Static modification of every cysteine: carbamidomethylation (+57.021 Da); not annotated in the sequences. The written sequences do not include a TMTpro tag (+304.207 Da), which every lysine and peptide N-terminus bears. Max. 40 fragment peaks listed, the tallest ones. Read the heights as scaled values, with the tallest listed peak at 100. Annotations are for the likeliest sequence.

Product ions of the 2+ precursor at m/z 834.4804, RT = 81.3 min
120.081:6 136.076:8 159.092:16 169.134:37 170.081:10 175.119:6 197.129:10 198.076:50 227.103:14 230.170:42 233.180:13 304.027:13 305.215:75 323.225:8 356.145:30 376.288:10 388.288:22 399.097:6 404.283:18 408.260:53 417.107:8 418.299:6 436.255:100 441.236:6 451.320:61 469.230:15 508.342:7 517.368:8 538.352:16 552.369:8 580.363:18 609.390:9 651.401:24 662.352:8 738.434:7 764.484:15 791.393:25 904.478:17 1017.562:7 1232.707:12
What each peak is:
* 451.320 = y1 +K
* 580.363 = y2 +E
* 651.401 = y3 +A
* 764.484 = y4 +L
* 1232.707 = y8
* 436.255 = b1 +M
* 662.352 = b3 +PE
* 791.393 = b4 +E
* 904.478 = b5 +I
* 1017.562 = b6 +L
* 408.260 = a1
* 227.103 = PE internal
* 356.145 = PEE internal
* 469.230 = PEEI internal
* 305.215 = cleaved tag
Candidates, best first:
- MPEEILAEK (99%)
Explained intensity: 57%; Backbone bonds with an ion: 7 of 8; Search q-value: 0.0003; Observed mass: 1666.946 Da; Order taken from the database: P2-E3

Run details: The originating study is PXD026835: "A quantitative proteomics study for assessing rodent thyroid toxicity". The origin of the sample is Rattus norvegicus. Sample conditions: strain: Wistar (RjHan:WI), male; material: liver; fraction: 1. The protease here was trypsin. The instrument in this experiment was Q Exactive HF; ions were fragmented by HCD.